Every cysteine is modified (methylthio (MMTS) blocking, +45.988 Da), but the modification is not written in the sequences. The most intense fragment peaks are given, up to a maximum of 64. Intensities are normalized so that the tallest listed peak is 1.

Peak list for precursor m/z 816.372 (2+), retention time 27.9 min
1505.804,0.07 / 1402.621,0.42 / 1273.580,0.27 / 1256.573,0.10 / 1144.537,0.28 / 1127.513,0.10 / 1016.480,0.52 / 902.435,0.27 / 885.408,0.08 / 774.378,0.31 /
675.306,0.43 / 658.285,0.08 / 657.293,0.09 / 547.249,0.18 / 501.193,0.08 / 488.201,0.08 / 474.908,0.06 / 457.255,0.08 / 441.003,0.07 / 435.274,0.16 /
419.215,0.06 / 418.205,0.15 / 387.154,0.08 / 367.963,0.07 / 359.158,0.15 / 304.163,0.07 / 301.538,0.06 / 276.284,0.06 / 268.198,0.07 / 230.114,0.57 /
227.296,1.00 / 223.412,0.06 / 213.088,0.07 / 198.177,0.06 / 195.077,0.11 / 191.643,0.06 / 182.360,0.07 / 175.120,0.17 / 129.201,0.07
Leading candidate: TQEEQNQVQENER
Estimated probability: 90%
Monoisotopic mass: 1630.7183 Da; Cleavages seen: 11 of 12; Residues the ladder does not order: T1-Q2
Marked peaks: 230.114 = b2, 1016.480 = y8, 675.306 = y5, 1402.621 = y11, 774.378 = y6, 1144.537 = y9, 1273.580 = y10, 902.435 = y7, 547.249 = y4, 175.120 = y1, 359.158 = b3, 418.205 = y3, 1127.513 = y9-NH3, 657.293 = y5-H2O, 488.201 = b4, 658.285 = y5-NH3, 885.408 = y7-NH3, 501.193 = internal EEQN, 387.154 = internal QEE, 304.163 = y2, 213.088 = b2-NH3

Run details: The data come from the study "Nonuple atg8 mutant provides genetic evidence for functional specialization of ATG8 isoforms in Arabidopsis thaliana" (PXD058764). Species sampled: Arabidopsis thaliana. Sample conditions: strain: Col-0; material: seedlings, 7-day-old; extract: streptavidin pull-down of biotinylated proteins, on-bead trypsin digest. Proteolytic enzyme: trypsin. Mass spectrometer: Orbitrap Exploris 480. Fragmentation method: HCD.